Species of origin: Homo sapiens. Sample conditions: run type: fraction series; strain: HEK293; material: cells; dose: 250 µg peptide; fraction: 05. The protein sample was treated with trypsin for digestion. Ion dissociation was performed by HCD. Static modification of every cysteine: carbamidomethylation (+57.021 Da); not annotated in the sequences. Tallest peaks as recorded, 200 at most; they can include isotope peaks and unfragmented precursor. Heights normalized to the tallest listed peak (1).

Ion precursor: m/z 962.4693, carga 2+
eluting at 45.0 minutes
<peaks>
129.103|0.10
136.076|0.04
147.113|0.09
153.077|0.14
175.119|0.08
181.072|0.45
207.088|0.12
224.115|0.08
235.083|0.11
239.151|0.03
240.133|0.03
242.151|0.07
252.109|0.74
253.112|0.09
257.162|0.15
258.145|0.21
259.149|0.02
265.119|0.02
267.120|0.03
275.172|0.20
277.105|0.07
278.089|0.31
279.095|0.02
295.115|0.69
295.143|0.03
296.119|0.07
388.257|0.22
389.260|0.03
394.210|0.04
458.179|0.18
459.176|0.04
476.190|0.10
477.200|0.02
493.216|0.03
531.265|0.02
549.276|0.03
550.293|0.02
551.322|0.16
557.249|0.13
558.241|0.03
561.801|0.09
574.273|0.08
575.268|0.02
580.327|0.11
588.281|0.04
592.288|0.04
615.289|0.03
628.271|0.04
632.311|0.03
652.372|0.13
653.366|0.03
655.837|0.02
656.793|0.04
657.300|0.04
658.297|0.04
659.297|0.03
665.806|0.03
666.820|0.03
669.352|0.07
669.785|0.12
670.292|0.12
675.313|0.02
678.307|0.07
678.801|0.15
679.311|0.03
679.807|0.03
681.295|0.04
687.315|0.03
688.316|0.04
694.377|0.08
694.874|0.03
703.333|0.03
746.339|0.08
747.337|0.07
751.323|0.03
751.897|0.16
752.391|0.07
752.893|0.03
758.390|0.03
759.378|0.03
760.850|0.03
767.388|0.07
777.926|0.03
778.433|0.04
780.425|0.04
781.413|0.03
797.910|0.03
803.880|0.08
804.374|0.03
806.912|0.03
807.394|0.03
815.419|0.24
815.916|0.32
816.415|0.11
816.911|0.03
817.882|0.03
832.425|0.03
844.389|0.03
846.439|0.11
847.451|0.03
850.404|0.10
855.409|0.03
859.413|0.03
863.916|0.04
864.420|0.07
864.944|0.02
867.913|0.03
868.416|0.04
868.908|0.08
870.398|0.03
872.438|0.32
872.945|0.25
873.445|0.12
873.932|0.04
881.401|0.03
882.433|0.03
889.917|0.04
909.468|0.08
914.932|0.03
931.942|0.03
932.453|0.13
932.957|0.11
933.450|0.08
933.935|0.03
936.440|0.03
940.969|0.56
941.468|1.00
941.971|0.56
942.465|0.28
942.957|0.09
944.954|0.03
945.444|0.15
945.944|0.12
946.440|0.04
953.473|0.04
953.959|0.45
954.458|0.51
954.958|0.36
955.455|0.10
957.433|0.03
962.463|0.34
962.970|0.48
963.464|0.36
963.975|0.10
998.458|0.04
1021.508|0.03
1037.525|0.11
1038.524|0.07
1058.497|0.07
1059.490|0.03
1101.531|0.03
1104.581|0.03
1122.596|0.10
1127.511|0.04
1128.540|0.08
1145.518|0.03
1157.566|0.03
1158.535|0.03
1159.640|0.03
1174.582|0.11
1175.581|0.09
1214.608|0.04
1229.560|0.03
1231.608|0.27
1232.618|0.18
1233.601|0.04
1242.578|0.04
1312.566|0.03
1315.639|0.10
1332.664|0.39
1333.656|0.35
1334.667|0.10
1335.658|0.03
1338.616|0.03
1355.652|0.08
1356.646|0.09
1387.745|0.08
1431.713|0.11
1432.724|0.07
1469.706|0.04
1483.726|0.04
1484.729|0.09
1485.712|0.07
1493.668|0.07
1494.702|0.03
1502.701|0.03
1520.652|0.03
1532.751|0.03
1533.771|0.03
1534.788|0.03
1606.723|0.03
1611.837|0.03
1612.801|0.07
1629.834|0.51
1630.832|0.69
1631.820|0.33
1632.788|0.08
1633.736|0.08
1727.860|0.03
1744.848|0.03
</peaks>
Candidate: [Carbamyl]-HNPTVTGHQEQTYLQK
Probability correct: 0.99
Modified residues: carbamylation on the N-terminus
Formula: C82H126N26O28
Calculated mass: 1922.9235 Da
Precursor error: +0.3 ppm
Explained intensity: 45%
Bonds covered: 14 of 15
Protein match: La-related protein 4 (LARP4, Q71RC2)
Species: Homo sapiens
Order not shown by the fragments: P3-T4
Peak labels: 147.11: y1; 275.17: y2; 388.26: y3; 551.32: y4; 652.37: y5; 780.43: y6; 909.47: y7; 1037.53: y8; 1174.58: y9; 1231.61: y10; 1332.66: y11; 1431.71: y12; 1629.83: y14; 815.42: y14++; 872.44: y15++; 181.07: b1; 295.12: b2; 493.22: b4; 592.29: b5; 687.32: b12++; 129.10: y1-H2O; 257.16: y2-H2O; 258.15: y2-NH3; 1157.57: y9-NH3; 1315.64: y11-NH3; 1612.80: y14-NH3; 806.91: y14-NH3++; 863.92: y15-NH3++; 277.11: b2-H2O; 278.09: b2-NH3; 476.19: b4-NH3; 574.27: b5-H2O; 870.40: b8-NH3; 998.46: b9-NH3; 628.27: b11-NH3++; 678.31: b12-H2O++; 678.80: b12-NH3++; 153.08: a1; 267.12: a2; 953.47: parent-H2O++; 953.96: parent-NH3++; 242.15: internal LQ; 265.12: internal TY; 136.08: Y immonium; 259.15: y2-NH3 isotope; 279.10: b2-NH3 isotope; 296.12: b2 isotope; 389.26: y3 isotope; 815.92: y14++ isotope; 816.42: y14++ 2nd isotope; 816.91: y14++ 3rd isotope; 864.42: y15-NH3++ isotope; 872.95: y15++ isotope; 873.45: y15++ 2nd isotope; 954.46: parent-NH3++ isotope; 954.96: parent-NH3++ 2nd isotope; 955.46: parent-NH3++ 3rd isotope; 1038.52: y8 isotope; 1175.58: y9 isotope; 1232.62: y10 isotope; 1432.72: y12 isotope; 1630.83: y14 isotope